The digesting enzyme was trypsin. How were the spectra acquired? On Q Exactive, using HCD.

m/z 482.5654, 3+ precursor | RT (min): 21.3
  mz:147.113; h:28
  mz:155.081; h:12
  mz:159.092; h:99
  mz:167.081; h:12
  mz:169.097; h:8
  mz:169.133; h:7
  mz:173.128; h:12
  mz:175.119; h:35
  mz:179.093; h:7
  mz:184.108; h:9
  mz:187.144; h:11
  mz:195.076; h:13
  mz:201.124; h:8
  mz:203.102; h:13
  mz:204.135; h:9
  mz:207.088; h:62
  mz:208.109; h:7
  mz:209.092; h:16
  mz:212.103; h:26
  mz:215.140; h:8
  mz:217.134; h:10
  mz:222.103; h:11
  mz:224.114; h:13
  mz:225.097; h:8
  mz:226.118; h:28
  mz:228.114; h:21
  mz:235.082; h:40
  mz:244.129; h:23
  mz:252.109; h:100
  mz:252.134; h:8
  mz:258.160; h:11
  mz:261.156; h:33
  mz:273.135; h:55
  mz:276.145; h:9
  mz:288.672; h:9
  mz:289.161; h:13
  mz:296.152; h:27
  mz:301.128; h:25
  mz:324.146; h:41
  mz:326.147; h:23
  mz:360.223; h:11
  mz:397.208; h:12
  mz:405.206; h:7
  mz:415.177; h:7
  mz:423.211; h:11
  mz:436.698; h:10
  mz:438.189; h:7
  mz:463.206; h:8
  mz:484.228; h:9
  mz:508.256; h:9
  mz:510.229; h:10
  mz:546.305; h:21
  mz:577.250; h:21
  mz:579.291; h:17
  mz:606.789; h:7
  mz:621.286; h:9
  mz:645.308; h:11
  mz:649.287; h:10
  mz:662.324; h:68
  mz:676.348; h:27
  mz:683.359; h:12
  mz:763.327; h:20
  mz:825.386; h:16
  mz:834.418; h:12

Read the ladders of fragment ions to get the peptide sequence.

The precursor ion (m/z 482.5654, charge 3+) has a neutral mass of 1444.674 Da.

The y series goes from the C-terminus, and its starting value is water plus a proton (19.018):
y1 147.113: +128.095 = K
y2 261.156: +114.043 = N
y3 360.223: +99.067 = V
y4 546.305: +186.082 = W
y5 683.359: +137.054 = H
End of the y ladder to MH+: 762.32 = an unread stretch

b ladder (N-terminus first), start = proton (1.007):
b2 252.109: +251.102 = a gap that could be H + N
b4 463.206: +211.097 = a gap that could be N + P
b5 577.250: +114.044 = N
b6 763.327: +186.077 = W

Reading, N- to C-terminus: (251.102 Da)(211.097 Da)NWHWVNK (unresolved stretches are given as masses).

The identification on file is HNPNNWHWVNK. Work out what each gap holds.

251.102: HN, 251.102 by calculation
211.097: PN, 211.096 by calculation
Calculated mass 1444.675 Da; observed 1444.674 Da.

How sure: very strong
Interpreted peaks:
mz,ion
147.11,y1
159.09,Imm-W
224.11,a2
235.08,b2-NH3
244.13,y2-NH3
252.11,b2
261.16,y2
326.15,int NPN
360.22,y3
423.21,int HWV
438.19,int NWH
463.21,b4
510.23,int WHW
546.31,y4
577.25,b5
649.29,int PNNWH
683.36,y5
763.33,b6